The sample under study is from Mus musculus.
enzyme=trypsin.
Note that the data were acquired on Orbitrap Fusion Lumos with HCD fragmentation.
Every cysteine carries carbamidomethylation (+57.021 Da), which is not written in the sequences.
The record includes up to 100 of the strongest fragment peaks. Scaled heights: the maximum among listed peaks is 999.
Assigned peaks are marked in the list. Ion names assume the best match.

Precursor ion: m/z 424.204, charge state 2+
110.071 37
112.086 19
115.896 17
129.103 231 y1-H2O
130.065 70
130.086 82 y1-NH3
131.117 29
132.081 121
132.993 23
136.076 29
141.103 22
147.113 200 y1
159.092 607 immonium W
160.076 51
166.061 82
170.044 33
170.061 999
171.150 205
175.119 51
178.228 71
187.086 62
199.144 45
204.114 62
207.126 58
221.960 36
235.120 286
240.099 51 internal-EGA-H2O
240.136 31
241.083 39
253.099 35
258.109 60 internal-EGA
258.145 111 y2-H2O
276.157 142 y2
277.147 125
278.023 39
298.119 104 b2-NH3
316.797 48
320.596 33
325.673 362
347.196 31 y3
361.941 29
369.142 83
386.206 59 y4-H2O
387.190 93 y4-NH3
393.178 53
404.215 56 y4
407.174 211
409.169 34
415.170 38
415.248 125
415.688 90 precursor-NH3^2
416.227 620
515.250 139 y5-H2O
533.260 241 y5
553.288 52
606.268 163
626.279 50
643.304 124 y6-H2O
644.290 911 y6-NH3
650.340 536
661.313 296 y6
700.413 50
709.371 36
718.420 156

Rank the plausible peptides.
  WQEGAEK - almost certain

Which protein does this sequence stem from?
Inactive rhomboid protein 2 (Rhbdf2, Q80WQ6), residues 68 to 74.